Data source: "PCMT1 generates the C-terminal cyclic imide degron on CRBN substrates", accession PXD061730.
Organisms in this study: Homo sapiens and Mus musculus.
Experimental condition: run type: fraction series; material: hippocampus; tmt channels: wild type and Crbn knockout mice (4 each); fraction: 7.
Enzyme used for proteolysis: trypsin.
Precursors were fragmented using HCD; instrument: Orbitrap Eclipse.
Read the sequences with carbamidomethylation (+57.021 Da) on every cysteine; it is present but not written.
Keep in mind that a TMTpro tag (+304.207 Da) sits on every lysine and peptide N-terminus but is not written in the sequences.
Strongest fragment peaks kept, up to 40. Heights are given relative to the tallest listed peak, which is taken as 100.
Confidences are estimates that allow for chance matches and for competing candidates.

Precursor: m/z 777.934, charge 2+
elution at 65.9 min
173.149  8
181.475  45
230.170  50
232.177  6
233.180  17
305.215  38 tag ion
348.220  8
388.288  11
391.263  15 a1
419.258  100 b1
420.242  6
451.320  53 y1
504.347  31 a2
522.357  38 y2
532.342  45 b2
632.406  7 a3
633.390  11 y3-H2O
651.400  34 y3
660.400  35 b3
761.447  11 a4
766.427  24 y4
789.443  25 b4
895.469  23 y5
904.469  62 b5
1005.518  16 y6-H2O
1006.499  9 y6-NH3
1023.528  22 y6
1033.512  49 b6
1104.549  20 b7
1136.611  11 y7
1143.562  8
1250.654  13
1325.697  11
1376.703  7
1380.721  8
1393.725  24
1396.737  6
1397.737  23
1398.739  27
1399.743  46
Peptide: NIQEDEAK
Est. probability: 0.99
Also possible: -
Modifications: only the fixed ones; Chemical formula: C54[13C]14H113N13[15N]4O23; Monoisotopic mass: 1553.8546 Da; Matched intensity: 68%; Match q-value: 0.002; Neutral mass: 1553.853 Da; Termini: one end was not made by the enzyme; Order not fixed by the main ion series: none